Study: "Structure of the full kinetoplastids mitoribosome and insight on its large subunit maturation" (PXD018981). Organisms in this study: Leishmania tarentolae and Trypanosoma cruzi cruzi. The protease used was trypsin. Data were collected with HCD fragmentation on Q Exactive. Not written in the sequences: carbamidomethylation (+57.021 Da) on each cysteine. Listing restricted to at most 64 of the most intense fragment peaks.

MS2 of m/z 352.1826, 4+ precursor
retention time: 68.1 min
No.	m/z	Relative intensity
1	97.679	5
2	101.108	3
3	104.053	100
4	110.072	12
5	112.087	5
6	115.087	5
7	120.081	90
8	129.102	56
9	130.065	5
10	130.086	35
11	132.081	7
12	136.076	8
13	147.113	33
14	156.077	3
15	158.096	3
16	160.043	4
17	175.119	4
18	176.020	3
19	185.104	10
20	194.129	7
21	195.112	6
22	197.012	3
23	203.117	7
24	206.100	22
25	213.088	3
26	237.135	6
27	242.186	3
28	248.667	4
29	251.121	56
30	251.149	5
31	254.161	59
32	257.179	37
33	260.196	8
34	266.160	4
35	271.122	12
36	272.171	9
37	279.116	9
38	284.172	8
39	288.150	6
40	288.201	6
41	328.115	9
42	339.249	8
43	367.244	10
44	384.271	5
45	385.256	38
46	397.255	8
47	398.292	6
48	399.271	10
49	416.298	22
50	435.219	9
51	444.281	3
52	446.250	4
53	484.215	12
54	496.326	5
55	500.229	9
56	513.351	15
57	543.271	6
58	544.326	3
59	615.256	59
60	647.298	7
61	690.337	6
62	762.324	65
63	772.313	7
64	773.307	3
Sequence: MFMRPDDPRLK, confident
Modifications: none
Calculated mass: 1404.7006 Da
Error: +0.5 ppm
Matched intensity: 61%
Bond coverage: 5 of 10
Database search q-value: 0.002
Taxon: Leishmania tarentolae
Observed mass: 1404.701 Da
Ions assigned: 147.113 y1 | 260.196 y2 | 416.298 y3 | 513.351 y4 | 257.179 y4++ | 279.116 b2 | 129.102 y1-H2O | 130.086 y1-NH3 | 242.186 y2-H2O | 399.271 y3-NH3 | 496.326 y4-NH3 | 248.667 y4-NH3++ | 251.121 a2 | 213.088 PD internal | 254.161 RP internal | 288.150 MR internal | 328.115 PDD internal | 367.244 PRL internal | 435.219 FMR internal | 484.215 RPDD internal | 500.229 MRPD internal | 101.108 K immonium | 104.053 M immonium | 112.087 R-NH3 immonium | 120.081 F immonium